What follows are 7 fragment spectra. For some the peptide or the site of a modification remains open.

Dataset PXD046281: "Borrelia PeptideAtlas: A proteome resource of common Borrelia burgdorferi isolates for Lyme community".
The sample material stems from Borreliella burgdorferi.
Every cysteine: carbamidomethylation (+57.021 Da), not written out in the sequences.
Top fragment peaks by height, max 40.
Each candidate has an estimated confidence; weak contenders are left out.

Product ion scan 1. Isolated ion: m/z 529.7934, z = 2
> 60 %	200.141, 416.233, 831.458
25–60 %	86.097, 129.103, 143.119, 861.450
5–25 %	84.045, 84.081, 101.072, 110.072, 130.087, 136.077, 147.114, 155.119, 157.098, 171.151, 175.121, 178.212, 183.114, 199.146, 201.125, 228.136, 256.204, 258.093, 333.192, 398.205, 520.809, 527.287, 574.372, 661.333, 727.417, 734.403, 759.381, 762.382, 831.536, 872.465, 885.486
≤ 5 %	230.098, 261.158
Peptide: no peptide assigned

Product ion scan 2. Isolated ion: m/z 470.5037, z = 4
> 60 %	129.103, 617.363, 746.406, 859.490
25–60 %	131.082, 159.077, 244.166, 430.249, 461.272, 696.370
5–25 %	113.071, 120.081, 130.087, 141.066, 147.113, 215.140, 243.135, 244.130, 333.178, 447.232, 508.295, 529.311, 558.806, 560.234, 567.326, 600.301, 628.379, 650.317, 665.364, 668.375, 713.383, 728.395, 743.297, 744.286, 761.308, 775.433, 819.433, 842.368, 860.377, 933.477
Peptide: no reliable match

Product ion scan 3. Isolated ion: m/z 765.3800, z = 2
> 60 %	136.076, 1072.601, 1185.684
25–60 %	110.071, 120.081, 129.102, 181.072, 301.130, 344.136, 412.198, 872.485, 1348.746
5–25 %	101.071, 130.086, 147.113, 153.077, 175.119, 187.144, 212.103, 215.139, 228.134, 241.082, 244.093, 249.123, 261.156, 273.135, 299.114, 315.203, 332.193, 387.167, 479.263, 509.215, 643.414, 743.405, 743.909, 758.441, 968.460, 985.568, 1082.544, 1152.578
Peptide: none found

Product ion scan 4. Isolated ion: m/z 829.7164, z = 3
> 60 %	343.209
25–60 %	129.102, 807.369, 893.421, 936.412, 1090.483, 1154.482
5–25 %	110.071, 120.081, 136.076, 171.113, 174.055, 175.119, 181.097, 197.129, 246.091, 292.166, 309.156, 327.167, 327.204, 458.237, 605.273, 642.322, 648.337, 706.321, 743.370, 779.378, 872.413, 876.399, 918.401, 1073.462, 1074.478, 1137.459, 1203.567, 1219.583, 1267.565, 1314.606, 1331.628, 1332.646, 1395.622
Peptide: no confident match

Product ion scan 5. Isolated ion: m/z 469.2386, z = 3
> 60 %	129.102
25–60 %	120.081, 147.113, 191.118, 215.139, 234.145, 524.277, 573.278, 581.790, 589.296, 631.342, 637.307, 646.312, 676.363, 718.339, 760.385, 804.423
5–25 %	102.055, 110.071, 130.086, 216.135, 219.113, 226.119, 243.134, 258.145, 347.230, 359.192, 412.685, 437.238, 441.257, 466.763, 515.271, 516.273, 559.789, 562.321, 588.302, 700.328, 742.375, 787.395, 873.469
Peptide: IEN(deam)DKQNTNLSK selected as M+1, probability 99%
Peak annotations: y1-18 (129.10), y10^2+ (581.79), a2 (215.14), y9^2+ (524.28), y2 (234.15), y1 (147.11), y7 (804.42), y11-18^2+ (637.31), y6 (676.36), y11^2+ (646.31), y10-17^2+ (573.28), y1-17 (130.09), immonium E (102.06), b2 (243.13), y8^2+ (466.76), y7-17 (787.40), y2-18 (216.14), y5 (562.32), y3 (347.23), y9-18^2+ (515.27)

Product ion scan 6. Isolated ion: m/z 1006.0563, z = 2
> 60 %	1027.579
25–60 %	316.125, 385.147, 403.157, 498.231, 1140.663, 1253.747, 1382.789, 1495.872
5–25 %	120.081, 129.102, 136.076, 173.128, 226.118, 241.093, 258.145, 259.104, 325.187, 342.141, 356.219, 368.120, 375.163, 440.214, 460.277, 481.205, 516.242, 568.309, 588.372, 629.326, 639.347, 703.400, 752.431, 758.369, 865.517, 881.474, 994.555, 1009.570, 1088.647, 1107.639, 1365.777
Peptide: (ac)-TN(deam)GSILEILPNLDKAIEK, probability 99%
Mass error: +4.8 ppm
Peak annotations: y9 (1027.58), y10 (1140.66), y13 (1495.87), y11 (1253.75), y12 (1382.79), y1-18 (129.10), y5 (588.37), int(PNLDK) (568.31), int(PNLDKA) (639.35), int(PNLD) (440.21), int(ILE) (356.22), y2-18 (258.15), y4 (460.28), y9-18 (1009.57), y6 (703.40), int(LPN) (325.19), y12-17 (1365.78)

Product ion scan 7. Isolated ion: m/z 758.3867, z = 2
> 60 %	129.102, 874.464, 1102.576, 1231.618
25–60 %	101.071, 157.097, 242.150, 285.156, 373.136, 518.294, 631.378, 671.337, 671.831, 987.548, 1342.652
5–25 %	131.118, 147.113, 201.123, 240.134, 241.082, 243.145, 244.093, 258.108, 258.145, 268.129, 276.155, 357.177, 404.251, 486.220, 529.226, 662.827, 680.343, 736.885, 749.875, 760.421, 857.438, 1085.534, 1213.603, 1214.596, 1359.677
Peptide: (ac)-IQEDINEINKEK selected as M+1, probability 90%
Peak annotations: y10 (1231.62), y1-18 (129.10), y7 (874.46), y9 (1102.58), y11-17^2+ (671.83), y8 (987.55), y4 (518.29), y11-18^2+ (671.34), immonium Q (101.07), int(QED) (373.14), y5 (631.38), y11-17 (1342.65), y6 (760.42), y10-17 (1214.60), int(QE) (258.11), y11^2+ (680.34), y1 (147.11), y10-18 (1213.60), int(QEDI) (486.22), y7-17 (857.44), y11 (1359.68), y3 (404.25), y2-18 (258.15), y2 (276.16), int(INE) (357.18), int(NK) (243.15), int(NE) (244.09)